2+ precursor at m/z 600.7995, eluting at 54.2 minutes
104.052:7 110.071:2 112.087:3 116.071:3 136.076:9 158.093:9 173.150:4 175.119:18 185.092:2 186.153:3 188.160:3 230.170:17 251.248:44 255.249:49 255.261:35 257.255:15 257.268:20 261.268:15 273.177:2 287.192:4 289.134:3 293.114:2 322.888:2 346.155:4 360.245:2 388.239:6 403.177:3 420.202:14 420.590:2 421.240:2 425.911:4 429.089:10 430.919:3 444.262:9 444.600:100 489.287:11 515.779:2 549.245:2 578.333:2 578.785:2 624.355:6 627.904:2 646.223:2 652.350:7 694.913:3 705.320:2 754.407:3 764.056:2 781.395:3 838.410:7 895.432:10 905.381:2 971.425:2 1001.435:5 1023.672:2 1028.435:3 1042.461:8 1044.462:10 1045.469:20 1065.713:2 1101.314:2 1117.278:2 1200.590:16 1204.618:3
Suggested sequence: (+229.16)-GTTYEGGMR, 99%
Calculated monoisotopic mass: 1199.5808 Da; Matched intensity: 28%; Backbone bonds with an ion: 8 of 8; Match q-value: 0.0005; From protein: Arylsulfatase A (A0A3Q2GHT2); Location: 304-312; Species: Cyprinodon variegatus; Neutral mass: 1199.584 Da; Order not shown by the fragments: none
Fragment ions: imm M (104.052) | imm R-NH3 (112.087) | imm Y (136.076) | y1-NH3 (158.093) | y1 (175.119) | cleaved tag (230.170) | b1 (287.192) | y2-NH3 (289.134) | y3-NH3 (346.155) | a2 (360.245) | b2 (388.239) | y4-NH3 (403.177) | y4 (420.202) | b3 (489.287) | y5 (549.245) | a4 (624.355) | b4 (652.350) | b5 (781.395) | b6 (838.410) | b7 (895.432) | p (1200.590)

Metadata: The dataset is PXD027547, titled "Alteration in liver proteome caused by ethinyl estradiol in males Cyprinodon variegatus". The sample derives from Cyprinodon variegatus. Proteolysis: trypsin. Instrument: LTQ Orbitrap Elite.